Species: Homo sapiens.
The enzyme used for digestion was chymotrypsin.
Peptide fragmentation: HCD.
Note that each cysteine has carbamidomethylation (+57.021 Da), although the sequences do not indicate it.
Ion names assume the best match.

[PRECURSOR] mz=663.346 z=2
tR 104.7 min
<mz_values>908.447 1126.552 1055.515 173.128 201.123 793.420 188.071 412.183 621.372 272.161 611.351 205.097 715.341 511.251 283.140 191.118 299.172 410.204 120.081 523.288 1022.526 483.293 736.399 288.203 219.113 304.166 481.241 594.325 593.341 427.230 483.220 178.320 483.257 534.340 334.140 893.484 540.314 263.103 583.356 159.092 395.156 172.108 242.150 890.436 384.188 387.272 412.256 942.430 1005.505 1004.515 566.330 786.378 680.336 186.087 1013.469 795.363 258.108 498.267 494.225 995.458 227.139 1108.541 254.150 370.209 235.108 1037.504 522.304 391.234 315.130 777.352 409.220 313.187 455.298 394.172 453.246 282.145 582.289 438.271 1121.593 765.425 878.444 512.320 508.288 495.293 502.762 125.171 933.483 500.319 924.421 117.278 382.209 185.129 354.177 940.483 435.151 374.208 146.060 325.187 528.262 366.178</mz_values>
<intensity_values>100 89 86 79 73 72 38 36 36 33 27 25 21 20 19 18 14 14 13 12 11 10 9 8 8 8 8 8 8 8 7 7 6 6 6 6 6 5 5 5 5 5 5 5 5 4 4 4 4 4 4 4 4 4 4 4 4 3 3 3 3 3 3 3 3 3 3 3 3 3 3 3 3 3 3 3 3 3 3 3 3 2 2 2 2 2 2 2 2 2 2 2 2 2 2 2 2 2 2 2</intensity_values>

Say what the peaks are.
611.351 b(6)
205.097 y(1)
715.341 y(6)
299.172 b(3)
410.204 b(4)-NH3
523.288 b(5)-NH3
1022.526 b(10)
304.166 y(2)
594.325 b(6)-NH3
593.341 b(6)-H2O
427.230 b(4)
893.484 b(9)
540.314 b(5)
583.356 a(6)
159.092 imm W
1005.505 b(10)-NH3
1004.515 b(10)-H2O
786.378 y(7)
186.087 b(2)
522.304 b(5)-H2O
409.220 b(4)-H2O
282.145 b(3)-NH3
1121.593 b(11)
765.425 b(8)
512.320 a(5)

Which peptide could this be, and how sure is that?
QGLQLAPGQEVW (very high, 99%)

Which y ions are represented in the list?
y1, y2, y6 and y7.

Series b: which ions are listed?
b2, b3, b4, b5, b6, b8, b9, b10 and b11.

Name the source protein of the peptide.
IgGFc-binding protein (FCGBP, Q9Y6R7), residues 804 to 815.